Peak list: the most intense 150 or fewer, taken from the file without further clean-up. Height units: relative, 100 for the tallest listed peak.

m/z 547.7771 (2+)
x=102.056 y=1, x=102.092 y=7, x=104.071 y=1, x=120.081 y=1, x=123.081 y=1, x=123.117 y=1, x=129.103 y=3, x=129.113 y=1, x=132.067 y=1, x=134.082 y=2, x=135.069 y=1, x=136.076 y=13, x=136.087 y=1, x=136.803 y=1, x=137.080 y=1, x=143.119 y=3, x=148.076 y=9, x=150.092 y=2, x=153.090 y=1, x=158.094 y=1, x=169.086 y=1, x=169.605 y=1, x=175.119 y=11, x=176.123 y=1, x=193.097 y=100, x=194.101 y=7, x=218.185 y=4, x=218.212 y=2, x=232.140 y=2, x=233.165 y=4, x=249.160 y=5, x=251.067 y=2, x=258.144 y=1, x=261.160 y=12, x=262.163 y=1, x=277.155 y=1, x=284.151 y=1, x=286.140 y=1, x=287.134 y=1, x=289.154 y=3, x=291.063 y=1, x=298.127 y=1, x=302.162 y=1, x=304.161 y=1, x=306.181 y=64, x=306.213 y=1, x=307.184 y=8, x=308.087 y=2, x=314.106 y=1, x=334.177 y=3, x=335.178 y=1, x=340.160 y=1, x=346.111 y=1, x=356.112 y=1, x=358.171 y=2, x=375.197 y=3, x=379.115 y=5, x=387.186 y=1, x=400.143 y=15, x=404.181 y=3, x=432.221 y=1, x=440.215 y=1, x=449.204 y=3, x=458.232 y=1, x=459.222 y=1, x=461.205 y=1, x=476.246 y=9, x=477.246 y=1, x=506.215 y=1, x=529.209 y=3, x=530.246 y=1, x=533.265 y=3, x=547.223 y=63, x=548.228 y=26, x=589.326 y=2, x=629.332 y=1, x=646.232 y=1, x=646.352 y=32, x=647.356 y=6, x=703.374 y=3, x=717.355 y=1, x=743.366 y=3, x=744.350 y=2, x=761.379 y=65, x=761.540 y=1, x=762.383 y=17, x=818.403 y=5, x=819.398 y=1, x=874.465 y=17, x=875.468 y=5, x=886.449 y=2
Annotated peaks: 175.119 -> y1 +R, 304.161 -> y2 +E, 375.197 -> y3 +A, 476.246 -> y4 +T, 589.326 -> y5 +L, 646.352 -> y6 +G, 761.379 -> y7 +D, 874.465 -> y8 +L, 334.177 -> b2 +(cam)-YL, 449.204 -> b3 +D, 158.094 -> y1-NH3, 287.134 -> y2-NH3, 358.171 -> y3-NH3, 458.232 -> y4-H2O, 459.222 -> y4-NH3, 629.332 -> y6-NH3, 743.366 -> y7-H2O, 744.350 -> y7-NH3, 193.097 -> a1, 306.181 -> a2, 286.140 -> LDG internal, 387.186 -> DGLT internal, 102.056 -> Imm-E, 129.113 -> Imm-R, 136.076 -> Imm-Y, 137.080 -> Imm-Y M+1, 176.123 -> y1 M+1, 194.101 -> a1 M+1, 307.184 -> a2 M+1, 335.178 -> b2 M+1, 477.246 -> y4 M+1, 647.356 -> y6 M+1, 762.383 -> y7 M+1, 875.468 -> y8 M+1
Top hit: (cam)-YLDGLTAER - fairly high, 85%
Elemental formula: C47H75N13O17
Explained intensity: 64%
Bonds covered: 8 of 8
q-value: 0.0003
Protein: Keratin, type II cytoskeletal 2 epidermal (KRT2, P35908)
Taxon: Homo sapiens
Order not fixed by the main ion series: none

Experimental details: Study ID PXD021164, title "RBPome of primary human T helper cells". The biological source of the sample is Homo sapiens. Recorded for this sample: material: CD4+ T helper cells (TH0 culture); treatment: no UV crosslinking; extract: oligo-dT RNA interactome capture eluate, RNase treated. The digestion used trypsin. The mass spectrometer used was Q Exactive HF, with HCD as the fragmentation method.